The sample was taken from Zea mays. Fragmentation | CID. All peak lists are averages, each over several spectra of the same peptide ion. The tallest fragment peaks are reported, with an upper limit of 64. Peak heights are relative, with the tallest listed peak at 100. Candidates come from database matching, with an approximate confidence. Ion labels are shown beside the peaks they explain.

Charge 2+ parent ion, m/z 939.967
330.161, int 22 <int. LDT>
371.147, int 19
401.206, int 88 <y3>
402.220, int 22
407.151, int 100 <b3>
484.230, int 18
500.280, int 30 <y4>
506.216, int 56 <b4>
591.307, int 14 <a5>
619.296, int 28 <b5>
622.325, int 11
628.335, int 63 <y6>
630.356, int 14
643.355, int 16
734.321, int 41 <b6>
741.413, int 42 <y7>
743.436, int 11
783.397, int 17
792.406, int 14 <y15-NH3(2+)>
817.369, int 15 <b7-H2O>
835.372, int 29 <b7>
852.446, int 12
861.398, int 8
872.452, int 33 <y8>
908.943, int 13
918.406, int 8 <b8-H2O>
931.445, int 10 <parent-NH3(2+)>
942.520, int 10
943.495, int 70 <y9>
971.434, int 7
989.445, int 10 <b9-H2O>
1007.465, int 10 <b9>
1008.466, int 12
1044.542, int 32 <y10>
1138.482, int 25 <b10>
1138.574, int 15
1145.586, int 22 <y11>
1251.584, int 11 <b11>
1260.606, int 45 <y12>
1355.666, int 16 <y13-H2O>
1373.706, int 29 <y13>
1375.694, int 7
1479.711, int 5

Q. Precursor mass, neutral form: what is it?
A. M = (m/z − 1.00728) × 2 = 1877.919 Da.

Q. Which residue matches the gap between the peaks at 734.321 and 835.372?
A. The residue matching the gap of 101.051 is threonine (T), residue mass 101.048.

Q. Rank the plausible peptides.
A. YDQVLDTTAMLGAVPER - confident, 99%

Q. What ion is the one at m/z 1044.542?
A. m/z 1044.542, ion y10, the last 10 residues (TAMLGAVPER), charge 1+.

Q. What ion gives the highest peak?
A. mz=407.151; ion=b3; description=the first 3 residues (YDQ), charge 1+